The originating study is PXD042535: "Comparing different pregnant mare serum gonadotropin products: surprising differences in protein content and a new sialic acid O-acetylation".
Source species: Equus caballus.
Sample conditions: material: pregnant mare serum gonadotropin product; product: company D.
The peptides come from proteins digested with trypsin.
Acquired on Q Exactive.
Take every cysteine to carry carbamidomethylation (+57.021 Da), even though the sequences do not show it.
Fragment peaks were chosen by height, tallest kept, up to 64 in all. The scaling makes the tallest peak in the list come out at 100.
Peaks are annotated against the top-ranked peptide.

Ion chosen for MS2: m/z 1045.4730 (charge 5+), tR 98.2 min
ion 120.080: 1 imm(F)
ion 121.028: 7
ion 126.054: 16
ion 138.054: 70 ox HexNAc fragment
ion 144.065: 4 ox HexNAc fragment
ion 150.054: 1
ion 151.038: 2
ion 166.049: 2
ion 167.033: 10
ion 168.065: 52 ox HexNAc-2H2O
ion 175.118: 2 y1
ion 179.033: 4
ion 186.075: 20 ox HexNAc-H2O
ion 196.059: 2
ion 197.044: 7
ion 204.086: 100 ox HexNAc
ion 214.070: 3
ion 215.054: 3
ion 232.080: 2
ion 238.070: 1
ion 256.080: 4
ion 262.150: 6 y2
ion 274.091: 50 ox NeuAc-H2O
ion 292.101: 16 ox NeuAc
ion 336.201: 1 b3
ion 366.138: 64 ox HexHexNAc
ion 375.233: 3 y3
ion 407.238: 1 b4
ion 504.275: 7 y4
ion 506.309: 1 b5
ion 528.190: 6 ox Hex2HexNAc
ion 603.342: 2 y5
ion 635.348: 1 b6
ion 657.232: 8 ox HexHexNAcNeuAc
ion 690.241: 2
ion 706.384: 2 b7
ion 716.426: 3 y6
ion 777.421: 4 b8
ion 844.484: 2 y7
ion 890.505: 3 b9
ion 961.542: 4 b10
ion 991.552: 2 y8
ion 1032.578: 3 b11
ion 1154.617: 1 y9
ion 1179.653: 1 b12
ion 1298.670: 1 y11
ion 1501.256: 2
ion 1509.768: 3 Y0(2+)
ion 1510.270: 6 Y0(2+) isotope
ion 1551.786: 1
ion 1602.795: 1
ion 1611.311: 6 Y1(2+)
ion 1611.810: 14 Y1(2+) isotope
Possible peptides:
- VVHAVEAALAAFNAQNN(HexNAc4Hex5NeuAc2)GSYFQLVEISR: 0.90
Modifications: an N-glycan of composition HexNAc4Hex5NeuAc2 on N17; Monoisotopic mass: 5222.3084 Da; Cleavages seen: 20 of 27; Protein match: Alpha-2-HS-glycoprotein (AHSG, A0A5F5Q0V8); Residues: 159-186; Taxon: Equus caballus; Stretches of unproven order: V1-H3, N13-N17, G18-S19